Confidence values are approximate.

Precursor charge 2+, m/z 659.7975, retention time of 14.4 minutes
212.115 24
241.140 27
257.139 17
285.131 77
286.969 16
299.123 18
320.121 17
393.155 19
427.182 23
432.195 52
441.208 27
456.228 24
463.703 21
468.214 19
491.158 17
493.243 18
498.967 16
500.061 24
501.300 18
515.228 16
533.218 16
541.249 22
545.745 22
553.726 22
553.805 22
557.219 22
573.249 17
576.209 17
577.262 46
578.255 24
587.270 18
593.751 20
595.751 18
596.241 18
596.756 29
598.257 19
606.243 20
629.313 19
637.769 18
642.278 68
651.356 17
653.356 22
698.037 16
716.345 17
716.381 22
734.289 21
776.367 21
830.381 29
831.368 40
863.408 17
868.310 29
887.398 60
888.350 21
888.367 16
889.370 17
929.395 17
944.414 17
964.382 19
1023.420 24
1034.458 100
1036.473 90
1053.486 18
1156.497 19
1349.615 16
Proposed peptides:
1) FHFGDSLC(+57.02)AHK: good
Elemental formula: C59H83N17O16S | Calculated monoisotopic mass: 1317.5924 Da | Error: -9.1 ppm | Matched intensity: 26% | Bonds covered: 5 of 10 | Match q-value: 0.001 | Measured neutral mass: 1317.580 Da | Order taken from the database: F1-H2, D5-L7, A9-K11
Interpreted peaks:
a2 257.139
b2 285.131
FGD internal 320.121
b3 432.195
y4 515.228
y10-H2O++ 577.262
y7 830.381
y8 887.398
b8 964.382
y9 1034.458

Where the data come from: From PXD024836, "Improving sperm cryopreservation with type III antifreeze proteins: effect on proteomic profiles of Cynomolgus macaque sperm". Sample conditions: organism: Macaca fascicularis; material: sperm. The protease here was trypsin. Mass spectrometer: timsTOF Pro.